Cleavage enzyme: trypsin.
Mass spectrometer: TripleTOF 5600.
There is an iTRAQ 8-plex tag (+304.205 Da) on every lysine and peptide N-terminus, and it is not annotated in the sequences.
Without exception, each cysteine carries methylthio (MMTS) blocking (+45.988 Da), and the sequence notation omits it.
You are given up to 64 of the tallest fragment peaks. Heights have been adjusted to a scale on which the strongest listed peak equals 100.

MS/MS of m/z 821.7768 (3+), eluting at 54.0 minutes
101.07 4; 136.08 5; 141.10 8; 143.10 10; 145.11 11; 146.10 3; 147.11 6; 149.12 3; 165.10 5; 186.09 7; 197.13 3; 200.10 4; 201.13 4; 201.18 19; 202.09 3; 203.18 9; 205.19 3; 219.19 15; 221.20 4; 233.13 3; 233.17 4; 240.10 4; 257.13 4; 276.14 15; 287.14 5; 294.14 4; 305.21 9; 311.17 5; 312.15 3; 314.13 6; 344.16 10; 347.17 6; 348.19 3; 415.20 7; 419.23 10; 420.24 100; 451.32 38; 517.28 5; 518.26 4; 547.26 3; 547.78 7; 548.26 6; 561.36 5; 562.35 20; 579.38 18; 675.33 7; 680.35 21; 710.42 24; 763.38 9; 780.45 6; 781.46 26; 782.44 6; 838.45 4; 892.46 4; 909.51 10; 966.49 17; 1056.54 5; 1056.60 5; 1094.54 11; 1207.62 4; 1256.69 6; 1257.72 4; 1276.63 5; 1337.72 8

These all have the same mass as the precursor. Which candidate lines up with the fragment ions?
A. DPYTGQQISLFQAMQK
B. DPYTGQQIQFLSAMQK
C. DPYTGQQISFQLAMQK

Final answer: A, DPYTGQQISLFQAMQK.

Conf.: high
Ions assigned:
- b1, 420.24
- y1, 451.32
- y4, 781.46
- y3, 710.42
- b3, 680.35
- y2-NH3, 562.35
- y2, 579.38
- b6, 966.49
- int(FQ), 276.14
- b7, 1094.54
- y5, 909.51
- b4-H2O, 763.38
- whole tag, 305.21
- int(GQ), 186.09
- int(FQA), 347.17
- y8, 1256.69
- b9-H2O, 1276.63
- y6, 1056.60
- int(TGQ), 287.14
- Y immonium, 136.08
- int(QA), 200.10
- b8, 1207.62
- int(QQ), 257.13
- int(SLF), 348.19